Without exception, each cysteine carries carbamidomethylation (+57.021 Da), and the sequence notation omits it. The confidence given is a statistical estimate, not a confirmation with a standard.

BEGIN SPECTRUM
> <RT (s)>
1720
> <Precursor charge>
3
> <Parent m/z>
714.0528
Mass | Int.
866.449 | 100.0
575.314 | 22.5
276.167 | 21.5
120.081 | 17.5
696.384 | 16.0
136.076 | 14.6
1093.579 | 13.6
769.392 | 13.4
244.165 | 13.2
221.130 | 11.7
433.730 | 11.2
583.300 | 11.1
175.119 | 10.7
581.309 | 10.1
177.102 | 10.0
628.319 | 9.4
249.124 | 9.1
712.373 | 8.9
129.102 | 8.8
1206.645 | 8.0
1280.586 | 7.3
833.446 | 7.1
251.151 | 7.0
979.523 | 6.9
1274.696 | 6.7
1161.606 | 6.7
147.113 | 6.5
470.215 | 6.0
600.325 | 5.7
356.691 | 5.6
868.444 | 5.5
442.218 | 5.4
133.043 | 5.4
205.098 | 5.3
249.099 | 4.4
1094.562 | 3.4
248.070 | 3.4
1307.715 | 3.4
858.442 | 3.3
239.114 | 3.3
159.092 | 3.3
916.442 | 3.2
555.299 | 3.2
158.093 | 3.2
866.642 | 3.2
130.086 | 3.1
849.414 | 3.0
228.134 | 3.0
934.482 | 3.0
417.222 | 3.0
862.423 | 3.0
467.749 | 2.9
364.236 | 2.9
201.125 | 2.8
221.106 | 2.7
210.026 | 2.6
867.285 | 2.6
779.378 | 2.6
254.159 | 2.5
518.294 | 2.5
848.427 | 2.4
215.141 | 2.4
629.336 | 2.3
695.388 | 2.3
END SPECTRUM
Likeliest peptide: GFQHLLHTLNLPGHGLETR
Reliability: 0.99
Mass error: +1.3 ppm | Intensity explained: 71% | Bond coverage: 15 of 18 | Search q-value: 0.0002 | From protein: Kallistatin (SERPINA4, P29622) | Protein's organism: Homo sapiens | Residues the ladder does not order: G1-F2, Q3-H4, L16-E17
Ions assigned:
175.12 y1
276.17 y2
518.29 y4
575.31 y5
712.37 y6
356.69 y6 2+
769.39 y7
866.45 y8
433.73 y8 2+
979.52 y9
1093.58 y10
1206.65 y11
1307.72 y12
205.10 b2
470.22 b4
583.30 b5
696.38 b6
833.45 b7
417.22 b7 2+
934.48 b8
467.75 b8 2+
1161.61 b10
581.31 b10 2+
1274.70 b11
158.09 y1-NH3
848.43 y8-H2O
849.41 y8-NH3
629.34 b11-NH3 2+
177.10 a2
442.22 a4
215.14 internal-TL
228.13 internal-LN
239.11 internal-HT
251.15 internal-HL
364.24 internal-HLL
120.08 immonium F

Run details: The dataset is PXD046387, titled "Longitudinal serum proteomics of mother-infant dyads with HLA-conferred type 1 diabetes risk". Species sampled: Homo sapiens. The sample: material: serum; clinical group: HLA-conferred type 1 diabetes risk. Enzyme used for proteolysis: trypsin. Setup: Q Exactive HF, HCD.